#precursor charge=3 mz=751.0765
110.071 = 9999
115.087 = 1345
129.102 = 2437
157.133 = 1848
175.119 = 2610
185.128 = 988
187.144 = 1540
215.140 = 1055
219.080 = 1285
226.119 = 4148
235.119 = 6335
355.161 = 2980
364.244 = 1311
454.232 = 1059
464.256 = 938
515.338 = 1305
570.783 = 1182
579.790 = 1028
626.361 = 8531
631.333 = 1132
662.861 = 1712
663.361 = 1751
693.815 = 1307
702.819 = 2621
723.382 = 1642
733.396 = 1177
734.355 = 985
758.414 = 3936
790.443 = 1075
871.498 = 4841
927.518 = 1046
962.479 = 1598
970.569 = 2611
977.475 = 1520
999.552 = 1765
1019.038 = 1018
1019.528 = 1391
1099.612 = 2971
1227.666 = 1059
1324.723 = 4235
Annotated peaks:
imm(H)	110.071
y_5-H2O	626.361
b_2	235.119
y_7	871.498
y_11	1324.723
internal-PQ	226.119
y_6	758.414
internal-PQE	355.161
y_9	1099.612
y_8	970.569
y_1	175.119
y_11^2 13C	663.361
y_11^2	662.861
internal-PQEV	454.232
y_10	1227.666
b_8	927.518
b_8^2	464.256
Proposed sequence: HPIKH[Oxidation]QGLPQEVLNENLLR
Chance of being right: 0.35
Precursor neutral mass: 2250.208 Da

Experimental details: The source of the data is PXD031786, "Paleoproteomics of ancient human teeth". The analysed material came from Homo sapiens. Recorded for this sample: material: ancient tooth. The digesting enzyme was trypsin. Run on Orbitrap Exploris 480.